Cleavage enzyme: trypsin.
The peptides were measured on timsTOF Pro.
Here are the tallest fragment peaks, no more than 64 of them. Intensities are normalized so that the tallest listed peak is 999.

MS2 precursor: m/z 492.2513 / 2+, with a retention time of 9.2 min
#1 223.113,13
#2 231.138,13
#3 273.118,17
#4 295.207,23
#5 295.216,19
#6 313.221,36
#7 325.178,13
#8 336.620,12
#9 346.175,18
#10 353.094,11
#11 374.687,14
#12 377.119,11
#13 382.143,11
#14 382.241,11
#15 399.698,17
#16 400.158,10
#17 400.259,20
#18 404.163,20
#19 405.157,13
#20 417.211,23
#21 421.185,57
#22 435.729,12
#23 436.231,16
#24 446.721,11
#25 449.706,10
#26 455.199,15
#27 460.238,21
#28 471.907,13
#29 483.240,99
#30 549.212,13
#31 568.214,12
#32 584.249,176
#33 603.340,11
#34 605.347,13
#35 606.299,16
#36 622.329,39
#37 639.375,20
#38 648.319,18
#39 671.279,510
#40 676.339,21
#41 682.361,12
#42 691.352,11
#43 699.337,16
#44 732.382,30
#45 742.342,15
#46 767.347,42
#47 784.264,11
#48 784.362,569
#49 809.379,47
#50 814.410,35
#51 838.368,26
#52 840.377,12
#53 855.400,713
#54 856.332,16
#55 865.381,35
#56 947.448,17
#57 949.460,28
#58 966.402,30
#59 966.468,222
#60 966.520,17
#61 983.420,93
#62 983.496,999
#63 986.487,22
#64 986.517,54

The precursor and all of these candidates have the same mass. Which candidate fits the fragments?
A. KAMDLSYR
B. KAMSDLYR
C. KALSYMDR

Choice C (KALSYMDR). Looking at matched b and y ions, we get 3 for A, 3 for B and 7 for C.

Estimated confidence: near certain
Peaks accounted for: precursor = 983.50; y7 = 855.40; y6 = 784.36; y5 = 671.28; y4 = 584.25; precursor-H2O^2+ = 483.24; y3 = 421.19; b7 = 809.38; b3 = 313.22; y7-NH3 = 838.37; b6-H2O = 676.34; y3-NH3 = 404.16; b3-H2O = 295.22; y2-NH3 = 273.12; b4-H2O = 382.24; int SYM = 382.14